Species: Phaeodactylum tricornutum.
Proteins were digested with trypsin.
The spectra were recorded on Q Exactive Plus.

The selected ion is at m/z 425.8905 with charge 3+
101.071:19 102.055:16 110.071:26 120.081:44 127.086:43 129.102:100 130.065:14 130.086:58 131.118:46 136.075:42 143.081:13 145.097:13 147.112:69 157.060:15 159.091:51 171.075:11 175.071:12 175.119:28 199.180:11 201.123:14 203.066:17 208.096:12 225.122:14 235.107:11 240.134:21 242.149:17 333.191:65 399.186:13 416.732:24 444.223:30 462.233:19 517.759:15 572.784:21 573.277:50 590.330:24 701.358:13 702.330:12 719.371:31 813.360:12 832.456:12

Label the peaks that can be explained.
147.112,y1
333.191,y2
462.233,y3
590.330,y4
719.371,y5
832.456,y6
416.732,y6²⁺
517.759,y8²⁺
242.149,b2
129.102,y1-H2O
130.086,y1-NH3
444.223,y3-H2O
701.358,y5-H2O
572.784,y9-H2O²⁺
573.277,y9-NH3²⁺
225.122,b2-NH3
175.071,int SD-CO
203.066,int SD
101.071,immonium Q
102.055,immonium E
159.091,immonium W

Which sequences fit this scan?
LQSDLEKEWK
Estimated confidence: 99%

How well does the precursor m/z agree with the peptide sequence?
The theoretical m/z is 425.8908, which gives an error of -0.8 ppm.

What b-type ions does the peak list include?
b2.

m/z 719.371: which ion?
That peak, m/z 719.371, is y5: the last 5 residues (EKEWK), charge 1+.

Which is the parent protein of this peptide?
Mitochondrial glycoprotein (PTTT1_LOCUS15281, A0A8J9S440), residues 81 to 90.